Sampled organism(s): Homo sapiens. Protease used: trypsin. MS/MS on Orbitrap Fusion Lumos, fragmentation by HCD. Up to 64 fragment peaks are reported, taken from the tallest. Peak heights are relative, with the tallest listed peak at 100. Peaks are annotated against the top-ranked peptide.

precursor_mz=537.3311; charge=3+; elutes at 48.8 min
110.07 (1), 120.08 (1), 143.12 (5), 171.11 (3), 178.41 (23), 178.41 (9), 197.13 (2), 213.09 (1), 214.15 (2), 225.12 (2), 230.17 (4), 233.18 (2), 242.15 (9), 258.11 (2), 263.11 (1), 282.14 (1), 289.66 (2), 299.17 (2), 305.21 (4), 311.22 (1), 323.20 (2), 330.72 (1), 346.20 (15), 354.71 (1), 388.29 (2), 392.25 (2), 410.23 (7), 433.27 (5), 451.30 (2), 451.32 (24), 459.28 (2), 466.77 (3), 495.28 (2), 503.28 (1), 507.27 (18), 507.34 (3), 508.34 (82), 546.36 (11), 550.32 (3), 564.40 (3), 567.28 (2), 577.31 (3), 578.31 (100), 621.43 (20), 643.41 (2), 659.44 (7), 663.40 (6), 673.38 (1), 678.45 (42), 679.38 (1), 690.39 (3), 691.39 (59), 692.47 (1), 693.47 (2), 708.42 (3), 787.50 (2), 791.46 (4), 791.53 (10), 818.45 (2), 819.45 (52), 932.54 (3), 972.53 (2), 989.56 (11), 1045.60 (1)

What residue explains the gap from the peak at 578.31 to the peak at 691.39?
The residue mass of leucine or isoleucine (L/I) is 113.08, which matches the gap of 113.08.

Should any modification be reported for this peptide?
Yes. To report: a TMTpro tag on the N-terminus and a TMTpro tag on K10.

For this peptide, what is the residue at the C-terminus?
Lysine, symbol K.

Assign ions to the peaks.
{"451.32": "y1", "508.34": "y2", "621.43": "y3", "311.22": "y3²⁺", "678.45": "y4", "791.53": "y5", "392.25": "b1", "507.27": "b2", "578.31": "b3", "691.39": "b4", "819.45": "b5", "932.54": "b6", "989.56": "b7", "673.38": "b4-H2O", "972.53": "b7-NH3", "550.32": "a3", "663.40": "a4", "791.46": "a5", "143.12": "internal LG-CO", "171.11": "internal LG", "214.15": "internal LQ-CO", "242.15": "internal LQ", "299.17": "internal QLG", "305.21": "cleaved tag"}

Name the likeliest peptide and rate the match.
(tmtpro)-SDALQLGLGK(tmtpro)
How sure: 99%
Other contenders: none close

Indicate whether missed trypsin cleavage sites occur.
Count: 0.

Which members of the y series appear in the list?
y1, y2, y3, y4 and y5.

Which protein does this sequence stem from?
Urokinase-type plasminogen activator (PLAU, P00749), residues 109 to 118.